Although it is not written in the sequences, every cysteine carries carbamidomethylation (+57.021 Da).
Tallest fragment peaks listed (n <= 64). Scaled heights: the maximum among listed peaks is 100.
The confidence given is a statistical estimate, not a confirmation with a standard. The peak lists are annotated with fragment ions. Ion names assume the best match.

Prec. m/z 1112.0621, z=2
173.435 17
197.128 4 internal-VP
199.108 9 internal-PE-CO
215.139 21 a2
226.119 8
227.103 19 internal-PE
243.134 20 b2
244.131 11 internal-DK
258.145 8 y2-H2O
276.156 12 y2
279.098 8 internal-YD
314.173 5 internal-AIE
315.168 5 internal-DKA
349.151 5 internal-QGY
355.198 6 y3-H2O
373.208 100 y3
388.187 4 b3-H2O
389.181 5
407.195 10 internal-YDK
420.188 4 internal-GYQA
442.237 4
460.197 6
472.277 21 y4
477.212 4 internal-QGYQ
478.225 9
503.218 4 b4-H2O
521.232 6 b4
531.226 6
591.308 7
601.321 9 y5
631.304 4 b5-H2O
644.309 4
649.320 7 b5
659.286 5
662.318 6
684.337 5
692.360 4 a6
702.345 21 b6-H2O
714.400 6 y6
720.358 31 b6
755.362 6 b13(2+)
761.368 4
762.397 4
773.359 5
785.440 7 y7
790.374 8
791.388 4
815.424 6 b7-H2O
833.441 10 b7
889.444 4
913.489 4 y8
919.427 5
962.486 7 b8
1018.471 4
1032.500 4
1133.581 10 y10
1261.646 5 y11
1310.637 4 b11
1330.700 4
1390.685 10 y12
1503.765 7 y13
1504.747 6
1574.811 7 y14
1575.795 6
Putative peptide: EIYDKAIEQGYQALEVPEK (prob. 99%)
Calculated monoisotopic mass: 2222.1107 Da; Protein match: Acyl-CoA dehydrogenase, C-terminal domain protein (acdA, D5REL3); Position in protein: 40-58; Neutral mass: 2222.110 Da; Order not fixed by the main ion series: E1-I2, Y3-D4, G10-Y11, E18-K19

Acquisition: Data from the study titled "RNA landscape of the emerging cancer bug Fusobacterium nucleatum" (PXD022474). The sample under study is from Fusobacterium nucleatum subsp. nucleatum ATCC 23726. Experimental condition: strain: ATCC 23726. The protease used was trypsin. Fragment spectra were generated by HCD and measured on Orbitrap Fusion.